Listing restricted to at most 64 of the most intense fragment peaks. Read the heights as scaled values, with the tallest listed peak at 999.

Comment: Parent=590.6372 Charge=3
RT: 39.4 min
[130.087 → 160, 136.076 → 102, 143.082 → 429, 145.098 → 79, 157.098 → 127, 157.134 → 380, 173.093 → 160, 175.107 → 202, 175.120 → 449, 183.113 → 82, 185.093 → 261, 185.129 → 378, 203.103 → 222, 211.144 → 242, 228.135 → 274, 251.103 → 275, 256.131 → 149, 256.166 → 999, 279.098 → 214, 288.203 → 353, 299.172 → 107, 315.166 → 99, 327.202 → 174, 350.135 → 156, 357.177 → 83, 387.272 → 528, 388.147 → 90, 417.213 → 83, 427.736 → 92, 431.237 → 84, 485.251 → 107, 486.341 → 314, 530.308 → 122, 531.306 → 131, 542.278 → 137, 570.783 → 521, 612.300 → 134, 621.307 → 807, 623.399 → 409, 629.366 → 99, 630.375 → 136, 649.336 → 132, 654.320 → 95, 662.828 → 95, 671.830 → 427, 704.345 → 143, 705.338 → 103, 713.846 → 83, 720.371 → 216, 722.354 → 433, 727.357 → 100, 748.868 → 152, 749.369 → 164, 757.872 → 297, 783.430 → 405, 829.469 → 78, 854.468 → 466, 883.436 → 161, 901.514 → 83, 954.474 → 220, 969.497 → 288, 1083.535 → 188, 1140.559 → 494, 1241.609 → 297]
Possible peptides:
#1 AAIATTTGNDAC(cam)HVVLR (confident, 99%)
Elemental formula: C73H124N24O25S; Monoisotopic mass: 1768.8890 Da; Error: +0.4 ppm; Share of listed intensity explained: 73%; Backbone bonds with an ion: 15 of 16; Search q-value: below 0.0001; Protein's organism: Paracoccus denitrificans; Precursor neutral mass: 1768.890 Da; Stretches of unproven order: none
Peak annotations:
[130.087 → 160 "n/a", 136.076 → 102 "n/a", 143.082 → 429 "b2", 145.098 → 79 "int. AT-CO", 157.098 → 127 "n/a", 157.134 → 380 "int. AI-CO", 173.093 → 160 "int. AT", 175.107 → 202 "int. TT-CO", 175.120 → 449 "y1", 183.113 → 82 "n/a", 185.093 → 261 "int. TT-H2O", 185.129 → 378 "int. AI", 203.103 → 222 "int. TT", 211.144 → 242 "n/a", 228.135 → 274 "n/a", 251.103 → 275 "n/a", 256.131 → 149 "n/a", 256.166 → 999 "b3", 279.098 → 214 "n/a", 288.203 → 353 "y2", 299.172 → 107 "n/a", 315.166 → 99 "n/a", 327.202 → 174 "b4", 350.135 → 156 "n/a", 357.177 → 83 "n/a", 387.272 → 528 "y3", 388.147 → 90 "int. TGND", 417.213 → 83 "n/a", 427.736 → 92 "y7++", 431.237 → 84 "n/a", 485.251 → 107 "y8++", 486.341 → 314 "y4", 530.308 → 122 "n/a", 531.306 → 131 "n/a", 542.278 → 137 "y9++", 570.783 → 521 "y10++", 612.300 → 134 "y11-H2O++", 621.307 → 807 "y11++", 623.399 → 409 "y5", 629.366 → 99 "n/a", 630.375 → 136 "n/a", 649.336 → 132 "n/a", 654.320 → 95 "n/a", 662.828 → 95 "y12-H2O++", 671.830 → 427 "y12++", 704.345 → 143 "n/a", 705.338 → 103 "n/a", 713.846 → 83 "y13-NH3++", 720.371 → 216 "n/a", 722.354 → 433 "y13++", 727.357 → 100 "n/a", 748.868 → 152 "y14-H2O++", 749.369 → 164 "y14-H2O++ M+1", 757.872 → 297 "y14++", 783.430 → 405 "y6", 829.469 → 78 "n/a", 854.468 → 466 "y7", 883.436 → 161 "n/a", 901.514 → 83 "n/a", 954.474 → 220 "n/a", 969.497 → 288 "y8", 1083.535 → 188 "y9", 1140.559 → 494 "y10", 1241.609 → 297 "y11"]

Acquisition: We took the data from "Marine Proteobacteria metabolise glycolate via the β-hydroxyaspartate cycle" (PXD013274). organism=Paracoccus denitrificans PD1222. The protein sample was treated with trypsin for digestion. Instrument of acquisition: Q Exactive.